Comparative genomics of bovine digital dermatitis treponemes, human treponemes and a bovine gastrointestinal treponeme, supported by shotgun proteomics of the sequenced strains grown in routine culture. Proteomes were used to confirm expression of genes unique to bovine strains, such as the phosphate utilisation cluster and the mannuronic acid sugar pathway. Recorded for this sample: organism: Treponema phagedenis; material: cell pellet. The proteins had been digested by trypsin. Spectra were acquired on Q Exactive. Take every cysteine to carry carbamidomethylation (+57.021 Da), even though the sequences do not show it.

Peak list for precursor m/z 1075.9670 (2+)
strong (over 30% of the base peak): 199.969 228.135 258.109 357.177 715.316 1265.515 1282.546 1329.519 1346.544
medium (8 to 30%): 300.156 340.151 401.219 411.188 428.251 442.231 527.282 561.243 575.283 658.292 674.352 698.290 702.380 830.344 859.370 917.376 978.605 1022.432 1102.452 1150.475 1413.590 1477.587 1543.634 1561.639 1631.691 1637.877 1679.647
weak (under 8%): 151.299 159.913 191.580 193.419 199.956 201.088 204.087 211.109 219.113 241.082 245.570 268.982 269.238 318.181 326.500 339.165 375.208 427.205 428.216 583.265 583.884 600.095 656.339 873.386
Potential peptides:
1) VQEVAFMPM(ox)NASDGPHYGAN: 0.98
Modified residues: oxidation on M9
Formula: C92H135N25O31S2
Monoisotopic mass: 2149.9197 Da
Share of listed intensity explained: 65%
Bonds covered: 11 of 19
Observed mass: 2149.919 Da
Stretches of unproven order: V1-Q2, V4-A5, P8-M9, N10-A11, H16-N20
Peaks accounted for: {"b2-NH3": 211.109, "internal AF": 219.113, "b2": 228.135, "internal QE": 258.109, "internal EVA": 300.156, "internal VAF": 318.181, "b3-H2O": 339.165, "b3-NH3": 340.151, "b3": 357.177, "internal QEVA": 428.216, "b5": 527.282, "y5": 561.243, "b6-H2O": 656.339, "y6": 658.292, "b6": 674.352, "y7-NH3": 698.290, "y7": 715.316, "y8": 830.344, "y9": 917.376, "y11": 1102.452, "y13-CH4SO": 1282.546, "y13-NH3": 1329.519, "y13": 1346.544, "y14-CH4SO": 1413.590, "y14": 1477.587, "y16-CH4SO": 1631.691}